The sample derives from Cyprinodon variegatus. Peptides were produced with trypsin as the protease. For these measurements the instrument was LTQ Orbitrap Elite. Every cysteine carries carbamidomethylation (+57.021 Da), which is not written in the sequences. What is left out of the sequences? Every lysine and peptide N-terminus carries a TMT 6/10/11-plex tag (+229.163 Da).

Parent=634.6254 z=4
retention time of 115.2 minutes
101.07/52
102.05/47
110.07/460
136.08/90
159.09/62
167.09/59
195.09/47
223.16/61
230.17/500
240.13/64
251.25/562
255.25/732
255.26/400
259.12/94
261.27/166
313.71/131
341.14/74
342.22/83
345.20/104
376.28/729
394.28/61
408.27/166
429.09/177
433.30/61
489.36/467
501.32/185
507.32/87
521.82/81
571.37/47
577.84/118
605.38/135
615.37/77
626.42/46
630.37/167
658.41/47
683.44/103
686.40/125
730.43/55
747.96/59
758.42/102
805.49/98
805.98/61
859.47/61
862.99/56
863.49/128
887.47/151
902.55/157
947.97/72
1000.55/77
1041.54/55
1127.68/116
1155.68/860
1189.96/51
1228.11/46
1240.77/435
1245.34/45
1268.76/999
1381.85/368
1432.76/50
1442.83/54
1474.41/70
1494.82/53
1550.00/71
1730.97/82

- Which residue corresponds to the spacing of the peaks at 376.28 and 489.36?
  Observed difference: 113.08. Matching residue: leucine or isoleucine (L/I). Residue mass: 113.08.

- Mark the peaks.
  376.28 = y1 | 489.36 = y2 | 626.42 = y3 | 313.71 = y3^2+ | 683.44 = y4 | 342.22 = y4^2+ | 1041.54 = y7 | 345.20 = b1 | 408.27 = b3^2+ | 1155.68 = b6 | 1268.76 = b7 | 1381.85 = b8 | 747.96 = b9^2+ | 805.49 = b10^2+ | 862.99 = b11^2+ | 1127.68 = a6 | 1240.77 = a7 | 630.37 = prec-NH3^4+ | 167.09 = int GH-CO | 195.09 = int GH | 341.14 = int PEN | 101.07 = Imm-Q | 102.05 = Imm-E | 110.07 = Imm-H | 230.17 = tag ion

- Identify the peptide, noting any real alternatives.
  #1 DLKPENILLDDQGHIK (prob. 0.99)

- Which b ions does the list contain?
  b1, b3, b6, b7, b8, b9, b10 and b11.

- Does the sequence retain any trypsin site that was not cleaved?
  None present.

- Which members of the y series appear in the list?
  y1, y2, y3, y4 and y7.